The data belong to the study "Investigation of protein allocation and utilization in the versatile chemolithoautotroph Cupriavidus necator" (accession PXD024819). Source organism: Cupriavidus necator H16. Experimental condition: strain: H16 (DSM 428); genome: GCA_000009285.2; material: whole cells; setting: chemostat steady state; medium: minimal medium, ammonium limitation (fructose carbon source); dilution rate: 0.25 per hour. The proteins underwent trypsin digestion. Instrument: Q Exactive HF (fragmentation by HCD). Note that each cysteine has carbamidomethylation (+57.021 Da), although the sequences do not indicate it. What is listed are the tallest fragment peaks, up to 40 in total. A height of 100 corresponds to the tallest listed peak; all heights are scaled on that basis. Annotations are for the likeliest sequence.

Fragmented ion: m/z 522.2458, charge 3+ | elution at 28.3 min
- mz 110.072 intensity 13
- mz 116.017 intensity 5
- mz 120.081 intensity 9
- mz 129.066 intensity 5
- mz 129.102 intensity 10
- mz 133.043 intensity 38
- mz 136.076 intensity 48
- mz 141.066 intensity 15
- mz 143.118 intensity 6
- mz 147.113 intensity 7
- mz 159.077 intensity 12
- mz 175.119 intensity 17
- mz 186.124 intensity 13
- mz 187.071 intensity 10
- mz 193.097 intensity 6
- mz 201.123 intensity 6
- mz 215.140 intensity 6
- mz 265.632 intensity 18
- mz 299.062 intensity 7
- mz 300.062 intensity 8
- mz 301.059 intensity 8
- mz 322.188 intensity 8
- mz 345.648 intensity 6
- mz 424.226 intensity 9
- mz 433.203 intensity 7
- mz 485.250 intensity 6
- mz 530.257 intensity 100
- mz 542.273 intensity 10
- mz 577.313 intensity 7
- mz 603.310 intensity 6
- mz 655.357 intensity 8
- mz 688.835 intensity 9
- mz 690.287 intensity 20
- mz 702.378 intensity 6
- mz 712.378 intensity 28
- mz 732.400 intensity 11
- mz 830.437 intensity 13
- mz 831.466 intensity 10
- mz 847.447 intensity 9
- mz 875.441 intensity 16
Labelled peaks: y1 = 175.119, y3 = 433.203, y4 = 530.257, y4^2+ = 265.632, y5 = 690.287, y5^2+ = 345.648, b3 = 322.188, b4 = 485.250, b5 = 542.273, b6 = 655.357, b7 = 712.378, b8 = 875.441, a8 = 847.447, imm. H = 110.072, imm. C(cam) = 133.043, imm. Y = 136.076
Matches:
1) IAHYGIGYCPEER (near certain)
Elemental formula: C69H101N19O21S
Mass error: +1.0 ppm
Bond coverage: 9 of 12